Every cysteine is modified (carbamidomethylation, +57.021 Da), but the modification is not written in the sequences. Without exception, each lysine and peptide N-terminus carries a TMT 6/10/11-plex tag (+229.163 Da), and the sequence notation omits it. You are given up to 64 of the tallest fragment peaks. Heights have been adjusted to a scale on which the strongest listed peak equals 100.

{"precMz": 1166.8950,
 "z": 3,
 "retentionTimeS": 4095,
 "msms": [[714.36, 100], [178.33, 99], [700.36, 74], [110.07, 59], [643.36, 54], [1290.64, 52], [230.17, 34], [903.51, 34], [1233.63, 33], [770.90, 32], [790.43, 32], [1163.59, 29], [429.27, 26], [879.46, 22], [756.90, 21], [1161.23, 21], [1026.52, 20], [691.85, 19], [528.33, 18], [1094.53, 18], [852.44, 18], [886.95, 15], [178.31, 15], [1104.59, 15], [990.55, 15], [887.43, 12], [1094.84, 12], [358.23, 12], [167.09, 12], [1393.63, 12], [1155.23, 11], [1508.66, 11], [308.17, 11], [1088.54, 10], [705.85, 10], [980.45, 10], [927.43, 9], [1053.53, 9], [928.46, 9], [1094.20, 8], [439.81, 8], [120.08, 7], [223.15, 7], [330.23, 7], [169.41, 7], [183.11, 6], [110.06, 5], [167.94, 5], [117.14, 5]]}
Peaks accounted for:
879.46: y6
1026.52: y7
1163.59: y8
1393.63: y10
1508.66: y11
358.23: b1
429.27: b2
528.33: b3
643.36: b4
790.43: b5
903.51: b6
990.55: b7
1104.59: b8
1233.63: b9
1290.64: b10
714.36: b11++
770.90: b12++
852.44: b13++
1053.53: b17++
705.85: b11-NH3++
886.95: b14-H2O++
887.43: b14-NH3++
330.23: a1
1161.23: parent-NH3+++
308.17: int GHI
110.07: H immonium
120.08: F immonium
230.17: tag ion
Proposed peptide: QAVDFLSNEGHIYSTVDDDHFKSTDAE
Match probability: 99%
Alternatives: none in contention
Mods: only the fixed ones | Elemental formula: C147[13C]8H230N36[15N]2O54 | Calculated mass: 3497.6629 Da | Precursor error: +0.1 ppm | Precursor neutral mass: 3497.663 Da

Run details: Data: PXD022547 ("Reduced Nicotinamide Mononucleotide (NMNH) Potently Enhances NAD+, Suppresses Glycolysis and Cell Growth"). Sampled organism(s): Homo sapiens. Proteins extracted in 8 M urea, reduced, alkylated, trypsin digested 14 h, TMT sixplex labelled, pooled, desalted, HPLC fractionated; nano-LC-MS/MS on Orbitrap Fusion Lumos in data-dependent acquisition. Conditions of this sample: material: cultured cells. Digest: trypsin. For these measurements the instrument was Orbitrap Fusion Lumos and fragmentation was done by HCD.